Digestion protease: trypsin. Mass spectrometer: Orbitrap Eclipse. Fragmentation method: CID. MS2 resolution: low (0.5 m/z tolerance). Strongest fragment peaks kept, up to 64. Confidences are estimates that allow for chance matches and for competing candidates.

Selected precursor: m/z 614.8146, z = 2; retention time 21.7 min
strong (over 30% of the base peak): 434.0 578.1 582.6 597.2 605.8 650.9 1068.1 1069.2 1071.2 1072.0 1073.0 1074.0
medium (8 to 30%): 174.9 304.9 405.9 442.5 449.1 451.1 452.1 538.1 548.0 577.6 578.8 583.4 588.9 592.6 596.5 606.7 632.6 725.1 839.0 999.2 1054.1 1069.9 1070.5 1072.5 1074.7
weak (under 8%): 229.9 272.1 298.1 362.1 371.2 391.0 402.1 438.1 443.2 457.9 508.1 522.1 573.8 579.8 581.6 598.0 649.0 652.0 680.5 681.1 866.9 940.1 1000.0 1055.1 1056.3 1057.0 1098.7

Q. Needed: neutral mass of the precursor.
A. The value is 1227.615 Da, the product of (m/z − 1.00728) and 2.

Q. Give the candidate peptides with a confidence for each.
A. (+304.21)-GSEFNTNR
Match probability: 98%

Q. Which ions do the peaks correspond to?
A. 174.9 (y1) | 650.9 (y5) | 866.9 (y7) | 434.0 (y7²⁺) | 362.1 (b1) | 449.1 (b2) | 578.1 (b3) | 725.1 (b4) | 839.0 (b5) | 940.1 (b6) | 1054.1 (b7) | 605.8 (precursor-H2O²⁺) | 652.0 (y5 iso1) | 1055.1 (b7 iso1)

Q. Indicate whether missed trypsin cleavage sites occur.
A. None.

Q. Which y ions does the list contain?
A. y1, y5 and y7.

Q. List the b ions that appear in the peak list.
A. b1, b2, b3, b4, b5, b6 and b7.